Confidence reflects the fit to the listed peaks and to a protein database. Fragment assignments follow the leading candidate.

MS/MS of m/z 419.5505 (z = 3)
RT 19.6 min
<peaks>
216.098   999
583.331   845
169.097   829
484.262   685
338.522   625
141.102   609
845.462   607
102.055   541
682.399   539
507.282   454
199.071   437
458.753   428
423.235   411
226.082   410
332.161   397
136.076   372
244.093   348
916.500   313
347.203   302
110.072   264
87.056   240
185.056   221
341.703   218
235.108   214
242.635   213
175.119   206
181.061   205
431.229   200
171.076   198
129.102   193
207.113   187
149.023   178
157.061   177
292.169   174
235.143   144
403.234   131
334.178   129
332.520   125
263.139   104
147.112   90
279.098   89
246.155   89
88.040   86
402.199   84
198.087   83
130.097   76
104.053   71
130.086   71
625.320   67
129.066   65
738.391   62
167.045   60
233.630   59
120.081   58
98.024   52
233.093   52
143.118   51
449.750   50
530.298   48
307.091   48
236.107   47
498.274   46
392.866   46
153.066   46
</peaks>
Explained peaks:
87.056  a(1)
102.055  imm. E
110.072  imm. H
136.076  imm. Y
141.102  int(PA-28)
169.097  int(PA)
175.119  y(1)
207.113  int(AY-28)
216.098  a(2)
226.082  b(2)-18
233.630  y(4)-18^2
235.108  int(AY)
235.143  int(YV-28)
242.635  y(4)^2
244.093  b(2)
246.155  y(2)
263.139  int(YV)
292.169  y(5)^2
332.161  int(PAY)
334.178  int(AYV)
338.522  y(9)^3
341.703  y(6)^2
347.203  y(3)
423.235  y(7)^2
431.229  int(PAYV)
449.750  y(8)-18^2
458.753  y(8)^2
484.262  y(4)
498.274  y(9)-18^2
507.282  y(9)^2
530.298  int(PAYVV)
583.331  y(5)
682.399  y(6)
845.462  y(7)
916.500  y(8)
Peptide call: NEPAYVVHTAR
Certainty: very strong
Modifications: none; Elemental formula: C55H85N17O17; Mass error: -1.0 ppm; Intensity explained: 80%; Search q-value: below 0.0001; From protein: Hydrolase, TatD family (Pden_2146, A1B3Z4); Neutral mass: 1255.630 Da; Order not shown by the fragments: N1-E2

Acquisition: Sampled organism(s): Paracoccus denitrificans SD1. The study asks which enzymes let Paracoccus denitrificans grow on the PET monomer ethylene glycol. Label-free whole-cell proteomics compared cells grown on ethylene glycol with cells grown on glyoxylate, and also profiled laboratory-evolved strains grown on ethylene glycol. The sample: material: cells. The digest was prepared with trypsin. The instrument was Orbitrap Exploris 480, and the fragmentation method was HCD.